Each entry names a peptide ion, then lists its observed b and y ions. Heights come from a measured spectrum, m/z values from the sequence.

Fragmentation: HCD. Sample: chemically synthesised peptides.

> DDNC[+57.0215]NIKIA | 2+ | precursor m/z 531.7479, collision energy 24
203.139	60	y2
231.061	18	b2
331.234	63	y3
345.104	6	b3
359.699	2	y6++
416.721	18	y7++
430.682	24	b7++
444.318	10	y4
487.224	23	b8++
505.135	9	b4
558.361	16	y5
619.178	15	b5
718.392	19	y6
732.262	100	b6
832.435	19	y7
860.357	47	b7
973.441	13	b8

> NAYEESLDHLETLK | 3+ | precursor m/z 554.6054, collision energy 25
147.113	3	y1
186.087	18	b2
260.197	1	y2
349.151	6	b3
361.245	2	y3
370.719	1	y6++
428.232	1	y7++
484.774	2	y8++
490.287	1	y4
528.290	9	y9++
592.812	18	y10++
603.371	2	y5
657.333	38	y11++
738.864	100	y12++
740.430	2	y6
774.383	14	y13++
855.457	3	y7
968.541	1	y8
1055.573	3	y9
1184.616	2	y10

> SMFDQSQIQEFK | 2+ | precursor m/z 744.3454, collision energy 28
147.113	18	y1
219.080	75	b2
294.181	40	y2
366.148	14	b3
423.224	30	y3
481.175	14	b4
504.261	3	y8++
551.282	49	y4
561.775	3	y9++
609.234	6	b5
635.309	12	y10++
664.366	42	y5
696.266	7	b6
792.425	34	y6
824.324	5	b7
879.457	100	y7
937.408	5	b8
1007.516	52	y8
1122.543	99	y9
1269.611	86	y10

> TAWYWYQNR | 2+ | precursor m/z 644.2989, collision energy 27
173.092	15	b2
175.119	3	y1
289.162	6	y2
359.171	33	b3
383.685	2	y5++
417.220	13	y3
465.217	2	y6++
522.235	9	b4
558.257	14	y7++
580.284	46	y4
708.314	3	b5
766.363	100	y5
871.377	1	b6
929.426	87	y6
1115.506	32	y7
1186.543	2	y8